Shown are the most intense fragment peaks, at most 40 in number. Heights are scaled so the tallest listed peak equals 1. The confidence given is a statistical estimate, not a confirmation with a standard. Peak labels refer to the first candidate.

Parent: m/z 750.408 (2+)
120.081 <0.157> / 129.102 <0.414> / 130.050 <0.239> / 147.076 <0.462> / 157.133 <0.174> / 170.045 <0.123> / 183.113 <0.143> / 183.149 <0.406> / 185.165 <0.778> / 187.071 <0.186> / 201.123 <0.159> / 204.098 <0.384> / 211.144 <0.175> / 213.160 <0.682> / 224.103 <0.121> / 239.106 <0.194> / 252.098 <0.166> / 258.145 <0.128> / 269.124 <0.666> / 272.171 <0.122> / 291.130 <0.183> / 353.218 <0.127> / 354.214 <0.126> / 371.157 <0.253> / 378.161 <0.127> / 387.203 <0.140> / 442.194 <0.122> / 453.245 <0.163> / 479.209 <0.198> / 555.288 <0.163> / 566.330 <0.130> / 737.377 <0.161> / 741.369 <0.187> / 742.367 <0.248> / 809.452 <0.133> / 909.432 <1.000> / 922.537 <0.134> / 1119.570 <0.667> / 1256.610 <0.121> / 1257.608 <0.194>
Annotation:
y(1)	147.076
y(2)	204.098
y(1)-17	130.050
y(5)	479.209
y(2)-17	187.071
y(3)	291.130
int(PQNI)	453.245
a(2)	201.123
b(8)	922.537
b(7)	809.452
int(PQNIL)	566.330
y(4)	378.161
int(KPQ)	354.214
Possible sequences: {"DLKPQNILVTSSGQ": "99%"}
Molecular formula: C64H110N18O23; Theoretical neutral mass: 1498.7991 Da; Cleavages seen: 7 of 13; Source protein: Cyclin-dependent kinase 6 (CDK6, Q00534); Position in protein: 145-158; Cleavage: one end was not made by the enzyme

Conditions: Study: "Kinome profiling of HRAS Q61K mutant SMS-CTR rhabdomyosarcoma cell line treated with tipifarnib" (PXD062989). The sample was obtained from Homo sapiens. Experimental condition: strain: SMS-CTR; material: rhabdomyosarcoma cell line; genotype: HRAS Q61K mutant; extract: multiplexed kinase inhibitor bead enrichment. The digest was prepared with trypsin. MS2 spectra: HCD, acquired on Q Exactive HF.